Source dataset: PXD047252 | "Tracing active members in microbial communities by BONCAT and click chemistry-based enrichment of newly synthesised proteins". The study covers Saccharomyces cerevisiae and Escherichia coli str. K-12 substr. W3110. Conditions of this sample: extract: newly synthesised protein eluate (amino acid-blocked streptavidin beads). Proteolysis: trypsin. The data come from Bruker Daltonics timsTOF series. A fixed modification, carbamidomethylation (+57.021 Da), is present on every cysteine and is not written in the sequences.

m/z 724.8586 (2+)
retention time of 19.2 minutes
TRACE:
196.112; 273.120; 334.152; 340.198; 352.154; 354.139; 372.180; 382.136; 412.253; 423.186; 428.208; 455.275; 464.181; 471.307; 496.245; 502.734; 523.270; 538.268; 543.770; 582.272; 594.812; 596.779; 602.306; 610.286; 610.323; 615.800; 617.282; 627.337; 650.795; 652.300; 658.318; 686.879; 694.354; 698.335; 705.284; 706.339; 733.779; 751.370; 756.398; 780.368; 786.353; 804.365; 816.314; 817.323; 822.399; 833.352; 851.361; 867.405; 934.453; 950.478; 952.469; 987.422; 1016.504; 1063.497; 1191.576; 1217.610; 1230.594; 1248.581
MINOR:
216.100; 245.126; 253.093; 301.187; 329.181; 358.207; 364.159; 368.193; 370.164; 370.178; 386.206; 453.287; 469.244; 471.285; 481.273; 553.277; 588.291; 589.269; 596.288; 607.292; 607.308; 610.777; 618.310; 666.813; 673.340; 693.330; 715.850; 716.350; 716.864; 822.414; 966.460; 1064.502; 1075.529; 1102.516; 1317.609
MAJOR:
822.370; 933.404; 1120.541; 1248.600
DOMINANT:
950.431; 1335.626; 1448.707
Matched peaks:
mz,ion
370.178,y3
469.244,y4
693.330,y6
822.370,y7
950.431,y8
1063.497,y9
1120.541,y10
1191.576,y11
596.288,y11 2+
1248.600,y12
1335.626,y13
329.181,b4
386.206,b5
627.337,b7
756.398,b8
588.291,y5-H2O
804.365,y7-H2O
933.404,y8-NH3
1102.516,y10-H2O
1230.594,y12-H2O
615.800,y12-H2O 2+
1317.609,y13-H2O
368.193,b5-H2O
481.273,b6-H2O
610.323,b7-NH3
301.187,a4
358.207,a5
715.850,precursor-H2O 2+
716.350,precursor-NH3 2+
1448.707,precursor
253.093,internal-HD
273.120,internal-SGAG
354.139,internal-ESH
1064.502,y9 M+1
Likeliest peptide: ISGAGIQESHVHDV
Match probability: 0.99
Mass error: -2.0 ppm | Matched intensity: 67% | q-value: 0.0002 | Source protein: Inosine-5'-monophosphate dehydrogenase (guaB, P0ADG8) | Location: 462-475 | Organism: Escherichia coli | Peptide ends: one end was not made by the enzyme | Order not fixed by the main ion series: S9-H10, H12-V14